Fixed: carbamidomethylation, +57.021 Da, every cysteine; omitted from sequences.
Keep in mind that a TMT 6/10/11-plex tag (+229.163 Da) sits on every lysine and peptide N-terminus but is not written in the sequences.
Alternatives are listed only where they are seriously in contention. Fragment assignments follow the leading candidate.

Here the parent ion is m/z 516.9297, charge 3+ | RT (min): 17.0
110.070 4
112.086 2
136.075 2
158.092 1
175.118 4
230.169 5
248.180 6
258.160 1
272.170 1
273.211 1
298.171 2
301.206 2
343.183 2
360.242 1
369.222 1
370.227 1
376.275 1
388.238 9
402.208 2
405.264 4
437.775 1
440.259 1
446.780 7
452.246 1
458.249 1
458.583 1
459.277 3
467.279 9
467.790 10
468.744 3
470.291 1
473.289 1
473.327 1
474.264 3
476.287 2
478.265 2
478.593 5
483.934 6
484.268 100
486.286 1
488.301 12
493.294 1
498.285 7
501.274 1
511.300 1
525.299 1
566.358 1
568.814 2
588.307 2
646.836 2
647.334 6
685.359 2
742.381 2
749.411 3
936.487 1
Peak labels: 175.118 y1+ +R, 258.160 b2++ +ER, 525.299 b8++, 158.092 y1-NH3+, 402.208 y4-H3PO4+, 501.274 y5-H3PO4+, 588.307 y6-H3PO4+, 685.359 y7-H3PO4+, 343.183 y7-H3PO4++, 742.381 y8-H3PO4+, 936.487 y10-H3PO4+, 468.744 y10-H3PO4++, 498.285 b2-NH3+, 298.171 b3-NH3++, 749.411 b5-NH3+, 484.268 precursor-H3PO4+++, 112.086 imm R-NH3, 230.169 intact tag
Best match: ERPPGPSVS[+79.9663]ASR, low; or ERPPGPSVSAS[+79.9663]R, low
Protein: Periphilin-1 isoform X1 (pphln1, A0AC58J8H8)

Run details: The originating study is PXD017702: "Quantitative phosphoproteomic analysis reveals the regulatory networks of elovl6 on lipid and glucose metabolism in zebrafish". The specimen is from Danio rerio. Sample conditions: material: liver; extract: IMAC phosphopeptide enrichment; tmt mix: wild type and elovl6 knockout livers. Cleavage enzyme: trypsin. Data were collected with HCD fragmentation on Q Exactive Plus.